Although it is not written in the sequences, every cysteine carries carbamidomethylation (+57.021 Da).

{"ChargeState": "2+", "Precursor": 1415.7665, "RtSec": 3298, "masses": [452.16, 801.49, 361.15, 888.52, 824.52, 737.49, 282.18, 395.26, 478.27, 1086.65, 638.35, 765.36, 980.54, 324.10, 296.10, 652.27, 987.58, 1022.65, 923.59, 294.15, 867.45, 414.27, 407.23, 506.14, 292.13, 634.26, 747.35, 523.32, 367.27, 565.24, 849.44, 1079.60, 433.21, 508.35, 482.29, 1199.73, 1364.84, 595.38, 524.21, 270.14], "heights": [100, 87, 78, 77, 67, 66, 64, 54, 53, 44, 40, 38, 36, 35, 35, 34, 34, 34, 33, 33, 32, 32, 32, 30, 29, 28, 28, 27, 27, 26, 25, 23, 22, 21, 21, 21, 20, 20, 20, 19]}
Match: SLCYQLPALIQDGTAIVVSPLIALM(+15.99)K
Certainty: probable, 90%
Elemental formula: C128H216N30O37S2 | Monoisotopic mass: 2829.5384 Da | Cleavages seen: 12 of 25 | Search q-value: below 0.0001 | Taxon: Flavobacterium johnsoniae | Precursor neutral mass: 2829.518 Da | Residues whose order the peaks leave open: S1-C3, P7-A15, P20-I22, M25-K26
Fragment annotation: 282.18 [internal LPA]; 294.15 [y2]; 361.15 [b3]; 395.26 [internal LPAL]; 407.23 [y3]; 414.27 [y4-CH4SO]; 452.16 [internal CYQ]; 478.27 [y4]; 508.35 [internal PLIAL]; 523.32 [internal PALIQ]; 524.21 [b4]; 565.24 [internal LCYQ]; 634.26 [b5-H2O]; 638.35 [internal PALIQD]; 652.27 [b5]; 737.49 [y7-CH4SO]; 747.35 [b6-H2O]; 765.36 [b6]; 801.49 [y7]; 824.52 [y8-CH4SO]; 888.52 [y8]; 923.59 [y9-CH4SO]; 987.58 [y9]; 1022.65 [y10-CH4SO]; 1086.65 [y10]; 1199.73 [y11]; 1364.84 [y14-CH4SO]

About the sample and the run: The biological material was derived from Flavobacterium johnsoniae UW101. Cells fractionated into membrane, soluble and culture fluid; SDS-PAGE, 12 gel bands excised, in-gel trypsin digestion; label-free LC-MS/MS on Orbitrap Fusion Lumos. Proteolysis: trypsin. Acquired on Orbitrap Fusion Lumos.